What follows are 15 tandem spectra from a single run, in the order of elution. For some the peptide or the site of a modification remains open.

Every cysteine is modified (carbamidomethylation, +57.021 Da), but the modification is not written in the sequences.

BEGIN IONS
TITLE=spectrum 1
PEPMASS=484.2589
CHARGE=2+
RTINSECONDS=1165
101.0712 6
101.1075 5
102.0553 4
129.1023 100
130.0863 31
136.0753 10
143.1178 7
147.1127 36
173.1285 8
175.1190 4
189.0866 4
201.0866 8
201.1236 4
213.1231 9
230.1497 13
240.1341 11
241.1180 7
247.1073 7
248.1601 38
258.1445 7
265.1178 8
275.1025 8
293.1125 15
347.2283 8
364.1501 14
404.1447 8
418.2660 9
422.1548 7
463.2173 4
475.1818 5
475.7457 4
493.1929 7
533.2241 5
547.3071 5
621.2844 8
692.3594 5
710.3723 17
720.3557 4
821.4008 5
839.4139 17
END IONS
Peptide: KEYEAVTK
P(correct): 99%
Calculated mass: 966.5022 Da
Interpreted peaks:
  147.1127 y1
  248.1601 y2
  347.2283 y3
  418.2660 y4
  547.3071 y5
  710.3723 y6
  839.4139 y7
  258.1445 b2
  621.2844 b5
  720.3557 b6
  821.4008 b7
  129.1023 y1-H2O
  130.0863 y1-NH3
  201.1236 y4-NH3 2+
  692.3594 y6-H2O
  240.1341 b2-H2O
  241.1180 b2-NH3
  533.2241 b4-NH3
  101.1075 a1
  230.1497 a2
  475.7457 p-NH3 2+
  201.0866 int(EA)
  265.1178 int(EY-CO)
  275.1025 int(EY-H2O)
  293.1125 int(EY)
  364.1501 int(YEA)
  404.1447 int(EYE-H2O)
  422.1548 int(EYE)
  463.2173 int(YEAV)
  493.1929 int(EYEA)
  102.0553 Imm-E
  136.0753 Imm-Y

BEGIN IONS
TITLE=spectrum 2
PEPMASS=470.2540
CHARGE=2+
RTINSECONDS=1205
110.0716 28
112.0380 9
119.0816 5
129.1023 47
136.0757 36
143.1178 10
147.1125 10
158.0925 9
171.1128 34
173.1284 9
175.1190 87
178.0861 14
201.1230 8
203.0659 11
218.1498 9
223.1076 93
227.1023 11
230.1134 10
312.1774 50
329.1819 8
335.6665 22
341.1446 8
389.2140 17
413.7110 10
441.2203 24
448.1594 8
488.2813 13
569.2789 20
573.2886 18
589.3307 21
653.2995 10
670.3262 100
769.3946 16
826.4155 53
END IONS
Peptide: LGVTQEHR
P(correct): 99%
Calculated mass: 938.4934 Da
Interpreted peaks:
  175.1190 y1
  312.1774 y2
  441.2203 y3
  569.2789 y4
  670.3262 y5
  335.6665 y5 2+
  769.3946 y6
  826.4155 y7
  413.7110 y7 2+
  171.1128 b2
  158.0925 y1-NH3
  653.2995 y5-NH3
  143.1178 a2
  173.1284 int(VT-CO)
  201.1230 int(VT)
  230.1134 int(TQ)
  329.1819 int(VTQ)
  110.0716 Imm-H

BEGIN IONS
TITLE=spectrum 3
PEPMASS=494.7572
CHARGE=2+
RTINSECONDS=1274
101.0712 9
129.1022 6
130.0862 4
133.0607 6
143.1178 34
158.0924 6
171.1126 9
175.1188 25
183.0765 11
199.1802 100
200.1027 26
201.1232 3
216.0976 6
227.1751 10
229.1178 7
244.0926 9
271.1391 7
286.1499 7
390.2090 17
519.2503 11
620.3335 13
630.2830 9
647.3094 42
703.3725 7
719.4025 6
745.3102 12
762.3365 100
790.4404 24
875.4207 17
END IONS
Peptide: LIDQESQR
P(correct): 99%
Calculated mass: 987.4985 Da
Interpreted peaks:
  175.1188 y1
  390.2090 y3
  519.2503 y4
  647.3094 y5
  762.3365 y6
  875.4207 y7
  227.1751 b2
  158.0924 y1-NH3
  286.1499 y2-NH3
  630.2830 y5-NH3
  745.3102 y6-NH3
  199.1802 a2
  201.1232 int(ID-CO)
  216.0976 int(SQ)
  229.1178 int(ID)
  244.0926 int(DQ)
  101.0712 Imm-Q

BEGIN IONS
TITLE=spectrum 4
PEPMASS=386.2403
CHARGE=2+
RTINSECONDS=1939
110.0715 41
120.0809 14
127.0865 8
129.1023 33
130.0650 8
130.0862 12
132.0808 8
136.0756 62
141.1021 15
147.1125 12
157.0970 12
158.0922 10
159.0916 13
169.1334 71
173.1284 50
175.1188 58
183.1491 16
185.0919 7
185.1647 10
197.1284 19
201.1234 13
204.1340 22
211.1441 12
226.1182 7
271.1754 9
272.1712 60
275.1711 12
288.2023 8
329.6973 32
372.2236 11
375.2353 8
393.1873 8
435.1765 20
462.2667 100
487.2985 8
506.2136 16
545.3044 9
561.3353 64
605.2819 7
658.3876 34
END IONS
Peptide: LPVSSLR
P(correct): 99%
Calculated mass: 770.4650 Da
Interpreted peaks:
  175.1188 y1
  288.2023 y2
  375.2353 y3
  462.2667 y4
  561.3353 y5
  658.3876 y6
  329.6973 y6 2+
  211.1441 b2
  158.0922 y1-NH3
  271.1754 y2-NH3
  183.1491 a2
  169.1334 int(PV-CO)
  173.1284 int(SL-CO)
  197.1284 int(PV)
  201.1234 int(SL)

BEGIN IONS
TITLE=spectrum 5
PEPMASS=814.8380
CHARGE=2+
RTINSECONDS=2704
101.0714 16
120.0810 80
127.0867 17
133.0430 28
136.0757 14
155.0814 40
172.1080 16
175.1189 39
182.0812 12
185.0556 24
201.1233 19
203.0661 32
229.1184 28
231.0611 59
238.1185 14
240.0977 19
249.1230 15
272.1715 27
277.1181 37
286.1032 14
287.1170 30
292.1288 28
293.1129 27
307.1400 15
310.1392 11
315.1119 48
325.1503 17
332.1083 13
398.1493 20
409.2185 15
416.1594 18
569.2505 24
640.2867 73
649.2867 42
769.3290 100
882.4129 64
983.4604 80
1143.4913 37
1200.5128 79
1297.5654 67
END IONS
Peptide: DDTPGCTIEACSFR
P(correct): 99%
Calculated mass: 1627.6607 Da
Interpreted peaks:
  175.1189 y1
  409.2185 y3
  569.2505 y4
  640.2867 y5
  769.3290 y6
  882.4129 y7
  983.4604 y8
  1143.4913 y9
  1200.5128 y10
  1297.5654 y11
  649.2867 y11 2+
  231.0611 b2
  332.1083 b3
  203.0661 a2
  127.0867 int(PG-CO)
  155.0814 int(PG)
  315.1119 int(PGC)
  416.1594 int(TPGC)
  120.0810 Imm-F
  133.0430 Imm-C(cam)

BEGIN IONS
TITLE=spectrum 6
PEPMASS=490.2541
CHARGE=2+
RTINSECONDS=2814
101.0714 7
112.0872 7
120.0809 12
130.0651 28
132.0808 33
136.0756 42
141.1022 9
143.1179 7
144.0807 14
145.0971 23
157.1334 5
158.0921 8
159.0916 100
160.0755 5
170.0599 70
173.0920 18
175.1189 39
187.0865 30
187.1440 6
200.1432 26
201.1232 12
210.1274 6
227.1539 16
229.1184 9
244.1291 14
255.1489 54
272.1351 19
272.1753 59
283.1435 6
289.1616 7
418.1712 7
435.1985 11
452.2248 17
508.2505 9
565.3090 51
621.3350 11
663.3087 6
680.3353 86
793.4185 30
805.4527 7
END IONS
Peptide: WIDIYNR
P(correct): 99%
Calculated mass: 978.4923 Da
Interpreted peaks:
  175.1189 y1
  289.1616 y2
  452.2248 y3
  565.3090 y4
  680.3353 y5
  793.4185 y6
  158.0921 y1-NH3
  272.1351 y2-NH3
  435.1985 y3-NH3
  663.3087 y5-NH3
  272.1753 a2
  201.1232 int(ID-CO)
  229.1184 int(ID)
  112.0872 Imm-R-NH3
  136.0756 Imm-Y
  159.0916 Imm-W
Likely interfering peptide: TAALLGFER/2 at m/z 489.27, with b2 173.0920, b3 244.1291, y4 508.2505, y5 621.3350, y7 805.4527

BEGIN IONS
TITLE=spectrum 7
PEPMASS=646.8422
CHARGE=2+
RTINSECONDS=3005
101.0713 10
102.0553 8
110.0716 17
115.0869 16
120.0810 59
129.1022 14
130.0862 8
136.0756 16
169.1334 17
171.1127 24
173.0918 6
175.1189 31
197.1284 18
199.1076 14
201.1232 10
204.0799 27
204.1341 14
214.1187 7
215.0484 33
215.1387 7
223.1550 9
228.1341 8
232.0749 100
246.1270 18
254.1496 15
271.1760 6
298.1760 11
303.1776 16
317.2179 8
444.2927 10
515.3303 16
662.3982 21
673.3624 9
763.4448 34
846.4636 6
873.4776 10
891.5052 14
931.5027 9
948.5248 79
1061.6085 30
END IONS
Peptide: ACIGQTFAGVIR
P(correct): 99%
Calculated mass: 1291.6707 Da
Interpreted peaks:
  175.1189 y1
  444.2927 y4
  515.3303 y5
  662.3982 y6
  763.4448 y7
  891.5052 y8
  948.5248 y9
  1061.6085 y10
  232.0749 b2
  271.1760 y2-NH3
  931.5027 y9-NH3
  204.0799 a2
  171.1127 int(IG)
  228.1341 int(AGV)
  101.0713 Imm-Q
  120.0810 Imm-F

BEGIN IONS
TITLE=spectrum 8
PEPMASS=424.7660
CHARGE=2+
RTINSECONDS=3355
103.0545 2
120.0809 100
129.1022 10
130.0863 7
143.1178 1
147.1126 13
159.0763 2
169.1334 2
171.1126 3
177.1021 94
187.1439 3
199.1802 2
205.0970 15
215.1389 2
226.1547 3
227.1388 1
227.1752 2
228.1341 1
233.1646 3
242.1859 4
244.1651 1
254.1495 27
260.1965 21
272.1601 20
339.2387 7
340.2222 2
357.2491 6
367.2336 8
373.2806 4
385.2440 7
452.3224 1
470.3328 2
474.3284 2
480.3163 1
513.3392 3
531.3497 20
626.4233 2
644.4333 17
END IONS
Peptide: GFLGTILK
P(correct): 99%
Calculated mass: 847.5167 Da
Interpreted peaks:
  147.1126 y1
  260.1965 y2
  373.2806 y3
  474.3284 y4
  531.3497 y5
  644.4333 y6
  205.0970 b2
  129.1022 y1-H2O
  130.0863 y1-NH3
  242.1859 y2-H2O
  513.3392 y5-H2O
  626.4233 y6-H2O
  177.1021 a2
  143.1178 int(LG-CO)
  159.0763 int(GT)
  171.1126 int(LG)
  187.1439 int(TI-CO)
  199.1802 int(IL-CO)
  215.1389 int(TI)
  227.1752 int(IL)
  254.1495 int(LGT-H2O)
  272.1601 int(LGT)
  385.2440 int(LGTI)
  120.0809 Imm-F

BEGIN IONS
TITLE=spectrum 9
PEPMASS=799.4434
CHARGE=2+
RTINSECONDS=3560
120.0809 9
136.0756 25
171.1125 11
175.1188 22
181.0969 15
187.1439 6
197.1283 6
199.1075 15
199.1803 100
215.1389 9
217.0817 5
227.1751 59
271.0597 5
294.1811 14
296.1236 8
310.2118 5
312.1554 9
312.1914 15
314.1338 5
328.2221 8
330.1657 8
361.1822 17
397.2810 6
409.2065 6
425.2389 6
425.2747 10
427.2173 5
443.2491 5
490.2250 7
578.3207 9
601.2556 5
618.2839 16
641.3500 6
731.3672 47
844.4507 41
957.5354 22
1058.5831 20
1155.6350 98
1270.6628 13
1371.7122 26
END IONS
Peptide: LLTDPTLIIQEGER
P(correct): 99%
Calculated mass: 1596.8723 Da
Interpreted peaks:
  175.1188 y1
  361.1822 y3
  490.2250 y4
  618.2839 y5
  731.3672 y6
  844.4507 y7
  957.5354 y8
  1058.5831 y9
  1155.6350 y10
  578.3207 y10 2+
  1270.6628 y11
  1371.7122 y12
  227.1751 b2
  328.2221 b3
  443.2491 b4
  641.3500 b6
  601.2556 y5-NH3
  310.2118 b3-H2O
  425.2389 b4-H2O
  199.1803 a2
  171.1125 int(PT-CO)
  181.0969 int(PT-H2O)
  187.1439 int(LT-CO)
  197.1283 int(LT-H2O)
  199.1075 int(PT)
  215.1389 int(LT)
  217.0817 int(TD)
  294.1811 int(PTL-H2O)
  296.1236 int(TDP-H2O)
  312.1554 int(LTD-H2O)
  312.1914 int(PTL)
  314.1338 int(TDP)
  330.1657 int(LTD)
  425.2747 int(PTLI)
  427.2173 int(LTDP)

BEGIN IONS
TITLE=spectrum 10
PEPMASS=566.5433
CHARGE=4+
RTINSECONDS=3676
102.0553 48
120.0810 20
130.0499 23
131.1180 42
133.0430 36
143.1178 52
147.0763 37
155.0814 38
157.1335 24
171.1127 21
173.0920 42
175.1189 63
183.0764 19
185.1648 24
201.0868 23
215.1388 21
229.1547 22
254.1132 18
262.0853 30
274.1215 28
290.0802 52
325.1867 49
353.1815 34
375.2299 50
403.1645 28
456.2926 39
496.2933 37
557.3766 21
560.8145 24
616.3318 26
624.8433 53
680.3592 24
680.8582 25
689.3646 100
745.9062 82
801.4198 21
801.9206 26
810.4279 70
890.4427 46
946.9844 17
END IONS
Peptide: EAAVLCEIEQELEHRPALR
P(correct): 99%
Calculated mass: 2262.1427 Da
Interpreted peaks:
  175.1189 y1
  456.2926 y4
  375.2299 y6 2+
  496.2933 y8 2+
  560.8145 y9 2+
  624.8433 y10 2+
  689.3646 y11 2+
  745.9062 y12 2+
  810.4279 y13 2+
  890.4427 y14 2+
  946.9844 y15 2+
  201.0868 b2
  616.3318 y10-NH3 2+
  680.3592 y11-H2O 2+
  680.8582 y11-NH3 2+
  801.4198 y13-H2O 2+
  801.9206 y13-NH3 2+
  183.0764 b2-H2O
  254.1132 b3-H2O
  353.1815 b4-H2O
  102.0553 a1
  173.0920 a2
  143.1178 int(AV-CO)
  171.1127 int(AV)
  262.0853 int(CE-CO)
  274.1215 int(LC)
  290.0802 int(CE)
  403.1645 int(LCE)
  133.0430 Imm-C(cam)

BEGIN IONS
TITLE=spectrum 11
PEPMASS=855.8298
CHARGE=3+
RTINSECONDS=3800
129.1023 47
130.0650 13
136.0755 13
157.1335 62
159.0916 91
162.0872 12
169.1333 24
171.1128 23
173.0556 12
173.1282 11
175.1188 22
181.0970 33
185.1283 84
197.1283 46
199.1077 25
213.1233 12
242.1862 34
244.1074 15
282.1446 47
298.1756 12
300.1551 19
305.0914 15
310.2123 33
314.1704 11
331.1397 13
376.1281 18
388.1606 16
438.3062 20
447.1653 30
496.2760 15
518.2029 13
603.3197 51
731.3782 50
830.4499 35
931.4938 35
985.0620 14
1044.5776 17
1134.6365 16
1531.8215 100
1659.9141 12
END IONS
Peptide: ALIPTTPVLKPGGYLLTVQGATQAR
P(correct): 90%
Calculated mass: 2564.4690 Da
Interpreted peaks:
  175.1188 y1
  603.3197 y6
  731.3782 y7
  830.4499 y8
  931.4938 y9
  1044.5776 y10
  1531.8215 y15
  1659.9141 y16
  985.0620 y19 2+
  1134.6365 y22 2+
  185.1283 b2
  157.1335 a2
  169.1333 int(PV-CO)
  171.1128 int(PT-CO)
  181.0970 int(PT-H2O)
  197.1283 int(PV)
  199.1077 int(PT)
  242.1862 int(LK)
  282.1446 int(PTT-H2O)
  298.1756 int(TPV)
  300.1551 int(PTT)
  310.2123 int(PVL)
  438.3062 int(PVLK)
  496.2760 int(PTTPV)
  136.0755 Imm-Y

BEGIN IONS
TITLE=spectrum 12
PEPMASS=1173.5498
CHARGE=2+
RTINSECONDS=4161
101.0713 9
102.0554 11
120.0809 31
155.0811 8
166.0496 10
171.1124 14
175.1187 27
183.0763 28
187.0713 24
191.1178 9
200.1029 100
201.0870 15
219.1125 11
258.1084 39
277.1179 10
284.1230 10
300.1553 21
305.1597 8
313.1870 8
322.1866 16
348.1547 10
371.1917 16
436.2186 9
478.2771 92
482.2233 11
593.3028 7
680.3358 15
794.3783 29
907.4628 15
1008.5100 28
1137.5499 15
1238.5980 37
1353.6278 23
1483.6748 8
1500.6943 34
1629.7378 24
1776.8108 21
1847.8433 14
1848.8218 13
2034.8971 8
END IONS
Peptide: AQLGEAFEFDTETLNSDGVFR
P(correct): 99%
Calculated mass: 2345.0812 Da
Interpreted peaks:
  175.1187 y1
  322.1866 y2
  478.2771 y4
  593.3028 y5
  680.3358 y6
  794.3783 y7
  907.4628 y8
  1008.5100 y9
  1137.5499 y10
  1238.5980 y11
  1353.6278 y12
  1500.6943 y13
  1629.7378 y14
  1776.8108 y15
  1847.8433 y16
  200.1029 b2
  313.1870 b3
  305.1597 y2-NH3
  1483.6748 y13-NH3
  183.0763 b2-NH3
  482.2233 b5-NH3
  171.1124 int(LG)
  187.0713 int(GE)
  191.1178 int(AF-CO)
  201.0870 int(EA)
  219.1125 int(AF)
  258.1084 int(GEA)
  277.1179 int(FE)
  300.1553 int(LGE)
  348.1547 int(EAF)
  371.1917 int(LGEA)
  101.0713 Imm-Q
  102.0554 Imm-E
  120.0809 Imm-F

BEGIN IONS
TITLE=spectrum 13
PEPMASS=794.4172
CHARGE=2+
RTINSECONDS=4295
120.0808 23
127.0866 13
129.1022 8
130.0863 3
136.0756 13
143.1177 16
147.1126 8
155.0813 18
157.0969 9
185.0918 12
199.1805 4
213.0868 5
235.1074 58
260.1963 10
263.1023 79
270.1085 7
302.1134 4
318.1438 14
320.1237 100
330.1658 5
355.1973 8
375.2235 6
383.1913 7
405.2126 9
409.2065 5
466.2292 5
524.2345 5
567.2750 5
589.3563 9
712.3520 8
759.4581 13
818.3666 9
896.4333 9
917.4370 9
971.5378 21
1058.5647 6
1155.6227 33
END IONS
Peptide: DFGIPSPDGITIDLK
P(correct): 99%
Calculated mass: 1586.8192 Da
Interpreted peaks:
  147.1126 y1
  260.1963 y2
  375.2235 y3
  589.3563 y5
  759.4581 y7
  971.5378 y9
  1058.5647 y10
  1155.6227 y11
  263.1023 b2
  320.1237 b3
  129.1022 y1-H2O
  130.0863 y1-NH3
  302.1134 b3-H2O
  235.1074 a2
  157.0969 int(PS-CO)
  185.0918 int(PS)
  213.0868 int(PD)
  270.1085 int(PDG)
  330.1658 int(TID)
  355.1973 int(GIPS)
  383.1913 int(PDGI)
  567.2750 int(PSPDGI)
  120.0808 Imm-F

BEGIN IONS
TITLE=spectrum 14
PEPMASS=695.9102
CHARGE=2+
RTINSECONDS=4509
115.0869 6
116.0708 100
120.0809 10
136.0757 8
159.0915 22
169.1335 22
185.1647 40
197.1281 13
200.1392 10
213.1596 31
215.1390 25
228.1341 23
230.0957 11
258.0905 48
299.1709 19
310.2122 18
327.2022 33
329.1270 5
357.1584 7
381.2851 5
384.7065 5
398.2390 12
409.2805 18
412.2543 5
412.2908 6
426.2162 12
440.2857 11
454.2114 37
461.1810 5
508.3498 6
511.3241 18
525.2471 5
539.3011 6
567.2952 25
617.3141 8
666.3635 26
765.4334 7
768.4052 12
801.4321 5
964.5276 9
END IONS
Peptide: VINLAPCPVLVVP
P(correct): 99%
Calculated mass: 1389.8054 Da
Interpreted peaks:
  116.0708 y1
  215.1390 y2
  213.1596 b2
  327.2022 b3
  440.2857 b4
  511.3241 b5
  768.4052 b7
  964.5276 b9
  197.1281 y2-H2O
  409.2805 y4-H2O
  185.1647 a2
  412.2908 a4
  200.1392 int(IN-CO)
  228.1341 int(IN)
  230.0957 int(PC-CO)
  258.0905 int(PC)
  299.1709 int(NLA)
  310.2122 int(PVL)
  329.1270 int(APC)
  357.1584 int(CPV)
  412.2543 int(INLA)
  454.2114 int(PCPV)
  508.3498 int(PVLVV)
  567.2952 int(PCPVL)
  666.3635 int(PCPVLV)

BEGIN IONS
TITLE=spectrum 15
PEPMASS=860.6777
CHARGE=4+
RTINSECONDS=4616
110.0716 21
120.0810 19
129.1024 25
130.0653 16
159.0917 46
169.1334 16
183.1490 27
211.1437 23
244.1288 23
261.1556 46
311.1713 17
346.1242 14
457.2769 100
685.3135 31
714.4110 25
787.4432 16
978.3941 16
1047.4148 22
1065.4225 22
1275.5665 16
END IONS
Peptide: KADGTSSTDDSPIVTEEDIAHIVASWTGVPVNK
P(correct): 60%
Interpreted peaks:
  261.1556 y2
  457.2769 y4
  714.4110 y7
  978.3941 b10
  1065.4225 b11
  1275.5665 b13
  129.1024 y1-H2O
  244.1288 y2-NH3
  787.4432 y15-H2O 2+
  1047.4148 b11-H2O
  183.1490 int(PI-CO)
  211.1437 int(PI)
  311.1713 int(PVN)
  110.0716 Imm-H
  159.0917 Imm-W

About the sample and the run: Taxonomy: Synechococcus elongatus PCC 7942 = FACHB-805. Sample conditions: strain: PCC 7942; material: isolated thylakoid membranes; genotype: wild type; medium: BG11; treatment: growth light (40 µmol photons m-2 s-1); time: 14 days. For digestion, trypsin was used. Note that the instrument was Q Exactive.